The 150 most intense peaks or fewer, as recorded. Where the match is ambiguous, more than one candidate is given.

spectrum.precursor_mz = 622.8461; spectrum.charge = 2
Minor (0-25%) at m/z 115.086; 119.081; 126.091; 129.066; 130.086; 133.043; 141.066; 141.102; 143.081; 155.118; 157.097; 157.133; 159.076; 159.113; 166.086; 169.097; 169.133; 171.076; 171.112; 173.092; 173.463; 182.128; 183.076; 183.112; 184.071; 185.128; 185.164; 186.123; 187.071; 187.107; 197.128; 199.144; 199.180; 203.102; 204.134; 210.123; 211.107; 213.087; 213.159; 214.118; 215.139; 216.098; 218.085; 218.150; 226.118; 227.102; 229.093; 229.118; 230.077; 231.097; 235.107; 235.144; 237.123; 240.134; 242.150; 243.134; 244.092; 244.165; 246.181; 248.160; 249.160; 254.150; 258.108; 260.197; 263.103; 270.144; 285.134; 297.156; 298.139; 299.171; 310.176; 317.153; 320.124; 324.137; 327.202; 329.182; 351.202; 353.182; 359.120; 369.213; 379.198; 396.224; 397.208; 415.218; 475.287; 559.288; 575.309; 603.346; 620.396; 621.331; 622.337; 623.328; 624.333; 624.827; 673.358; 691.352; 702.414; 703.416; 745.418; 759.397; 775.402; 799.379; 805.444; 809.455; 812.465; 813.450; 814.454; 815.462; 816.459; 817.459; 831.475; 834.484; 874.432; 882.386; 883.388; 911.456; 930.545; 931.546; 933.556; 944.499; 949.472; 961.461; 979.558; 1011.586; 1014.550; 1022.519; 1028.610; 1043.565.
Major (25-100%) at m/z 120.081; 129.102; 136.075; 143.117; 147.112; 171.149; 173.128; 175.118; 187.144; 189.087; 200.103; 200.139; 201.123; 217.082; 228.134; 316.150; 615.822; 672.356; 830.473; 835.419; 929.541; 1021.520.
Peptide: SEVVQVQNITK, high
Mods: none | Calculated monoisotopic mass: 1243.6772 Da | Bonds covered: 8 of 10 | Order not fixed by the main ion series: S1-E2, N8-I9
Fragment assignments:
* 217.08 = b2
* 129.10 = y1-H2O
* 316.15 = b3
* 147.11 = y1
* 830.47 = y7
* 189.09 = a2
* 929.54 = y8
* 130.09 = y1-NH3
* 702.41 = y6
* 930.55 = y8 iso1
* 813.45 = y7-NH3
* 831.48 = y7 iso1
* 1028.61 = y9
* 603.35 = y5
* 248.16 = y2
* 298.14 = b3-H2O
* 475.29 = y4
* 327.20 = internal VVQ
* 397.21 = b4-H2O
* 329.18 = internal NIT
* 218.09 = b2 iso1
* 415.22 = b4
* 1011.59 = y9-NH3
* 812.47 = y7-H2O
* 703.42 = y6 iso1
* 317.15 = b3 iso1
* 814.45 = y7-NH3 iso1
* 931.55 = y8 iso2

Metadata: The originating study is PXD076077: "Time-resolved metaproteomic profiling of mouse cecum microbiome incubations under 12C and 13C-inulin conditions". Digest: trypsin. Mass spectrometer: Orbitrap Fusion. Fragmentation method: HCD.